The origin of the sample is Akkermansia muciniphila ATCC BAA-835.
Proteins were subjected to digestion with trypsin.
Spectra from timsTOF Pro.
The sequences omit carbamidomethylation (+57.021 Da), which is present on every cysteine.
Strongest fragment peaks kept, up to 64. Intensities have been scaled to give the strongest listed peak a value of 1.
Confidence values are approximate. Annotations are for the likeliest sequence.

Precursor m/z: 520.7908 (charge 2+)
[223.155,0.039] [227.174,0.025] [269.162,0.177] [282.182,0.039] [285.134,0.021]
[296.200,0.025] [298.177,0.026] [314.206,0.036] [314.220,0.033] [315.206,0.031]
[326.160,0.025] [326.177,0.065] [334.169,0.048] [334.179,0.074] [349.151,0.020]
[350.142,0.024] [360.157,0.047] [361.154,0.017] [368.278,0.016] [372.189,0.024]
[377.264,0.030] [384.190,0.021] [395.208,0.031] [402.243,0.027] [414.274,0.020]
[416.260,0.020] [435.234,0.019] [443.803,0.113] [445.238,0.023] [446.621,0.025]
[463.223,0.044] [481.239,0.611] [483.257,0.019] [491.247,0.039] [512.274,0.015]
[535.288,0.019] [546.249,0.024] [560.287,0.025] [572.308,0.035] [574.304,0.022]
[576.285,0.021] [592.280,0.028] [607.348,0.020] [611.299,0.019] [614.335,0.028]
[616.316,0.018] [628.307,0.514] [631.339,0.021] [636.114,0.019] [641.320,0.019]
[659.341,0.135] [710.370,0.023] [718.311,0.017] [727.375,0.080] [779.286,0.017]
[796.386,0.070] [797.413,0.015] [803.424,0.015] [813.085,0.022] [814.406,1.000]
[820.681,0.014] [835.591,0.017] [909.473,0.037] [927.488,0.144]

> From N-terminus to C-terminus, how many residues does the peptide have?
9 residues.

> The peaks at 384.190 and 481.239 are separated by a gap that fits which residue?
The difference is 97.049, which corresponds to proline (P), residue mass 97.053.

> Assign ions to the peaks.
{"269.162": "y2+ +LH", "384.190": "y3+ +D", "481.239": "y4+ +P", "628.307": "y5+ +F", "727.375": "y6+ +V", "814.406": "y7+ +S", "927.488": "y8+ +I", "227.174": "b2+ +II", "314.206": "b3+ +S", "909.473": "y8-H2O+", "512.274": "parent-NH3++"}

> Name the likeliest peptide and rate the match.
IISVFPDLH (prob. 99%)